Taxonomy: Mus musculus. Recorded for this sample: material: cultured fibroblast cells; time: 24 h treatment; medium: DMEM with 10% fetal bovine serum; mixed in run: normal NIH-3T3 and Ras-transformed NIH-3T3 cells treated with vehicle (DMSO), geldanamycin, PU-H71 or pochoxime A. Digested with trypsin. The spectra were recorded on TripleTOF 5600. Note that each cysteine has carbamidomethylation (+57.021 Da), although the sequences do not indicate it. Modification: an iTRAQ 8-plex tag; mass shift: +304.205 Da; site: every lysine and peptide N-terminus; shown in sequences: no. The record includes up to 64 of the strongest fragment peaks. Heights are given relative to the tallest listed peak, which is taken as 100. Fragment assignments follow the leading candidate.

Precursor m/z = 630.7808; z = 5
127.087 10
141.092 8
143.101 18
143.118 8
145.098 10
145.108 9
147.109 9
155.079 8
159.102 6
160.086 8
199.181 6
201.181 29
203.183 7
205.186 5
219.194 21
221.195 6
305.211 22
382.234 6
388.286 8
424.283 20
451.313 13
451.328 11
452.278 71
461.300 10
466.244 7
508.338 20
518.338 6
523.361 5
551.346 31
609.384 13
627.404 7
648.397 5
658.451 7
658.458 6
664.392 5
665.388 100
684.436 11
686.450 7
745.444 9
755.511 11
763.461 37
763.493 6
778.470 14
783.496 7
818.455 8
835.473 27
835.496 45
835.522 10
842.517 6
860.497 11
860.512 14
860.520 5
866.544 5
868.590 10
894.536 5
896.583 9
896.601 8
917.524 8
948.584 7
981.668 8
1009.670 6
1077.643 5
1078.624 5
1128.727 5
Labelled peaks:
y1 +K	451.313
y2 +G	508.338
y3 +T	609.384
y5 +PG	763.461
y5 2+	382.234
y6 +P	860.512
y7 +G	917.524
b1 +F	452.278
b2 +V	551.346
b3 +N	665.388
b4 +L	778.470
b5 +G	835.496
b6 +I	948.584
y4-H2O	648.397
y5-H2O	745.444
b5-NH3	818.455
a1	424.283
a2	523.361
int. GP-CO	127.087
int. GP	155.079
int. PPKG	684.436
int. PKGV	686.450
int. PPKGV	783.496
int. PPKGVL	896.583
whole tag	305.211
Matches:
#1 FVNLGIEPPKGVLLFGPPGTGK (confidence 0.99)
Theoretical neutral mass: 3148.8781 Da; Mass error: -3.3 ppm; Cleavages seen: 12 of 21; From protein: 26S proteasome regulatory subunit 7 (Psmc2, P46471); Residues: 201-222; Species: Mus musculus; Measured neutral mass: 3148.868 Da